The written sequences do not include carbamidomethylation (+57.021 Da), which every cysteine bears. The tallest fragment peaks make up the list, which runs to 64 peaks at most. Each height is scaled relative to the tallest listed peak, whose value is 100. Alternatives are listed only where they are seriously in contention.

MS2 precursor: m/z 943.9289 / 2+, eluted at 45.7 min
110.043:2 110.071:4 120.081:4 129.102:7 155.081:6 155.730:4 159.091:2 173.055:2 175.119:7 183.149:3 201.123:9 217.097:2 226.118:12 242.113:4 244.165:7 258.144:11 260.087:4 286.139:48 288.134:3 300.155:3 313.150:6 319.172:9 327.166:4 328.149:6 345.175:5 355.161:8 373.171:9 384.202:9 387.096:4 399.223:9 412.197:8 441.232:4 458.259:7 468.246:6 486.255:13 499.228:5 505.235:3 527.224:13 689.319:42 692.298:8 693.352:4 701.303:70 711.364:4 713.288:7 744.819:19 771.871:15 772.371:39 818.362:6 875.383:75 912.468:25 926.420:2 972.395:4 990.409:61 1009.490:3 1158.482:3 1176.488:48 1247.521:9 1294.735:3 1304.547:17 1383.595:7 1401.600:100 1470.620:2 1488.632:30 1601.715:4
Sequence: DGLLSPGAWN[Deamidated]GEPSGEGSR [0.99]
Modifications: deamidation on N10
Monoisotopic mass: 1885.8442 Da
Mass error: -0.5 ppm
Intensity explained: 78%
Backbone bonds with an ion: 14 of 18
Protein: Junctophilin-2 (JPH2, Q9BR39)
Protein positions: 504-522
Neutral mass: 1885.843 Da
Order not shown by the fragments: D1-G2, P13-S14, G15-E16, G17-S18
Explained peaks: 175.119: y1 +R, 319.172: y3 +GS, 505.235: y5 +GE, 689.319: y7 +PS, 818.362: y8 +E, 875.383: y9 +G, 990.409: y10 +N[Deamidated], 1176.488: y11 +W, 1247.521: y12 +A, 1304.547: y13 +G, 1401.600: y14 +P, 701.303: y14++, 1488.632: y15 +S, 744.819: y15++, 1601.715: y16 +L, 173.055: b2 +DG, 286.139: b3 +L, 399.223: b4 +L, 486.255: b5 +S, 711.364: b8 +PGA, 972.395: y10-H2O, 1158.482: y11-H2O, 1383.595: y14-H2O, 692.298: y14-H2O++, 1470.620: y15-H2O, 468.246: b5-H2O, 693.352: b8-H2O, 258.144: a3, 458.259: a5, 155.081: PG internal, 201.123: LS internal, 226.118: PGA internal, 242.113: SPG internal, 313.150: SPGA internal, 412.197: PGAW internal, 527.224: PGAWN[Deamidated] internal, 159.091: imm. W

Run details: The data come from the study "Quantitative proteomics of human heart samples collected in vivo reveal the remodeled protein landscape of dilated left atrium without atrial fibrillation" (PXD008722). Species of origin: Homo sapiens. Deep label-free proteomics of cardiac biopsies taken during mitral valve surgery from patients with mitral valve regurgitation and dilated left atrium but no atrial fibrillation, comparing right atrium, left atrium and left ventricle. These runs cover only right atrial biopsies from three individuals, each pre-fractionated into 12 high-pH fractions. Experimental condition: material: right atrium biopsy; clinical group: mitral valve regurgitation; fraction: 8. Proteins were proteolysed with trypsin. Run on Q Exactive, fragmented with HCD.